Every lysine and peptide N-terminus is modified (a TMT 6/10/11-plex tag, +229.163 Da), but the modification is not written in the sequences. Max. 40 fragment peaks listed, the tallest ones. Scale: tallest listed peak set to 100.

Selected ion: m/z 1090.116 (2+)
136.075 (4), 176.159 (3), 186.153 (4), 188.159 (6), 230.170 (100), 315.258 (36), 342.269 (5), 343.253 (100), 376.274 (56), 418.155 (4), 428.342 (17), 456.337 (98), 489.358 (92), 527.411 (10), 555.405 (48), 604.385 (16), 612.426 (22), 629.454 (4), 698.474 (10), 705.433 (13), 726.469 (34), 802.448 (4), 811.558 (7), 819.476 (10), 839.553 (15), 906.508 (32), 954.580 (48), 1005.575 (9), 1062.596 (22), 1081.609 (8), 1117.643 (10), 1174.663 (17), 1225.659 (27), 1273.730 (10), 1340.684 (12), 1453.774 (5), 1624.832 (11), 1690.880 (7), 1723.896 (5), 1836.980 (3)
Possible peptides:
#1 LIVGNLDYGVSNTDIK [99%]
Modified residues: only the fixed ones
Chemical formula: C92[13C]8H165N21[15N]2O30
Calculated mass: 2178.2302 Da
Matched intensity: 98%
Cleavages seen: 15 of 15
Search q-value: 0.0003
Source protein: LD24793p (Ref1, Q9V3E7)
Protein's organism: Drosophila melanogaster
Precursor neutral mass: 2178.217 Da
Residues whose order the peaks leave open: none
Assignments:
- immonium Y, 136.075
- whole tag, 230.170
- a1, 315.258
- b1, 343.253
- y1, 376.274
- internal SNTD, 418.155
- a2, 428.342
- b2, 456.337
- y2, 489.358
- a3, 527.411
- b3, 555.405
- y3, 604.385
- b4, 612.426
- a5, 698.474
- y4, 705.433
- b5, 726.469
- y5-NH3, 802.448
- a6, 811.558
- y5, 819.476
- b6, 839.553
- y6, 906.508
- b7, 954.580
- y7, 1005.575
- y8, 1062.596
- prec-NH3++, 1081.609
- b8, 1117.643
- b9, 1174.663
- y9, 1225.659
- b10, 1273.730
- y10, 1340.684
- y11, 1453.774
- y13, 1624.832
- b14, 1690.880
- y14, 1723.896
- y15, 1836.980

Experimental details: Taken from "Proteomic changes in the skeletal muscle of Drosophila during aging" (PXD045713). The specimen is from Drosophila melanogaster. The sample: run type: fraction series; strain: w1118; material: thorax (skeletal muscle), male; mixed conditions: age 1 week and 8 weeks; fraction: 4. The proteins were cleaved with trypsin. Data were collected with HCD fragmentation on Orbitrap Fusion.